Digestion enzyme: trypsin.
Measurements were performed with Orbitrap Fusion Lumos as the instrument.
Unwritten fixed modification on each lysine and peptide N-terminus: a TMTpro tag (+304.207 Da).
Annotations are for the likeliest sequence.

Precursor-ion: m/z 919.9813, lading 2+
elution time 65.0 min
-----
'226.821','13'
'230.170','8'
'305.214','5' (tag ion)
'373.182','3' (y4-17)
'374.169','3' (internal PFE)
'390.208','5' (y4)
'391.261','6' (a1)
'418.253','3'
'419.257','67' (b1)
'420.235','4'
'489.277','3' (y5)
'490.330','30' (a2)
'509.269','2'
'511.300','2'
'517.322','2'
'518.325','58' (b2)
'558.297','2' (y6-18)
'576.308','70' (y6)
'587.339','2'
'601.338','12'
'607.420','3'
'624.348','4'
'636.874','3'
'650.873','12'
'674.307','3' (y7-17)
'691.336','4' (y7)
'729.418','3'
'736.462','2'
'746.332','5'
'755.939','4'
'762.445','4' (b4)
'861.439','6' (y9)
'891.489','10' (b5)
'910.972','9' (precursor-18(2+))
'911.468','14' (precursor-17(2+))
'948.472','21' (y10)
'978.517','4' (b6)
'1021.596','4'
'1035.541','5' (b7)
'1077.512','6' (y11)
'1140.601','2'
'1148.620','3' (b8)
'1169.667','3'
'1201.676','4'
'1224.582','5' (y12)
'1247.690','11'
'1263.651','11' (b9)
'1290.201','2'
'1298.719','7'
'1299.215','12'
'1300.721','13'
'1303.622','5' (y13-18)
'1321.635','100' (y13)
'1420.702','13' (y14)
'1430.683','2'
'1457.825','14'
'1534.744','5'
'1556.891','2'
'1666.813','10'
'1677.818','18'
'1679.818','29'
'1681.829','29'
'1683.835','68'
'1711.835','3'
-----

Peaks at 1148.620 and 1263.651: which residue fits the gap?
Measured gap 115.031 versus residue mass 115.027: a match to aspartate (D).

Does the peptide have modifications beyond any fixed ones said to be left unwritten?
None to report.

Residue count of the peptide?
The peptide has 15 residues.

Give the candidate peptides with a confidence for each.
NVPFESGIDSVGSAR (high)
Probably mixed in: DGKYEVPLPEVGEEKR (3+, m/z 919.86): y2 607.420, y3 736.462, y6 1021.596, b5 1201.676, y8 1247.690, y10 1457.825, y11 1556.891